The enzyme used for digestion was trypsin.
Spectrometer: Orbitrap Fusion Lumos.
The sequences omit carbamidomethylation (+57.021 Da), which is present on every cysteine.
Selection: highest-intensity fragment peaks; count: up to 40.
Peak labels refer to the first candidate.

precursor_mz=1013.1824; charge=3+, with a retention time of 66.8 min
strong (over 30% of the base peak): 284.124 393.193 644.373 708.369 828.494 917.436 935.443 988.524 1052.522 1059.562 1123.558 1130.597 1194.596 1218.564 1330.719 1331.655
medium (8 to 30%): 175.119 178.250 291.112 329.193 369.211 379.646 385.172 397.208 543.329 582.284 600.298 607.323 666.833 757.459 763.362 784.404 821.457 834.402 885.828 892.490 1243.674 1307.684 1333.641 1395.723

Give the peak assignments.
175.12: y1, 393.19: y3, 607.32: y5, 708.37: y6, 821.46: y7, 892.49: y8, 1052.52: y9, 1123.56: y10, 1194.60: y11, 1307.68: y12, 600.30: b7, 763.36: b8, 834.40: b9, 935.44: b10, 1218.56: b13, 1331.66: b14, 329.19: y3-CH4SO, 543.33: y5-CH4SO, 644.37: y6-CH4SO, 757.46: y7-CH4SO, 828.49: y8-CH4SO, 988.52: y9-CH4SO, 1059.56: y10-CH4SO, 1130.60: y11-CH4SO, 1243.67: y12-CH4SO, 1330.72: y13-CH4SO, 582.28: b7-H2O, 917.44: b10-H2O, 284.12: internal PAD, 385.17: internal TPAD, 397.21: internal PADI

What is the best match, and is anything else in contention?
  VSGGLGEYATPADILAQSLAACALTTIAM[Oxidation]R - 99%

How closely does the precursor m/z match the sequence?
The m/z calculates to 1013.1826, so the error is -0.2 ppm.

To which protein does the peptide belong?
OsmC family peroxiredoxin (CTI18_10900, A0A0T7APB1), residues 32 to 61; number of other genes with the same peptide: 8.

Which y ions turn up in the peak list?
y1, y3, y5, y6, y7, y8, y9, y10, y11 and y12.

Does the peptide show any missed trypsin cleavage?
None.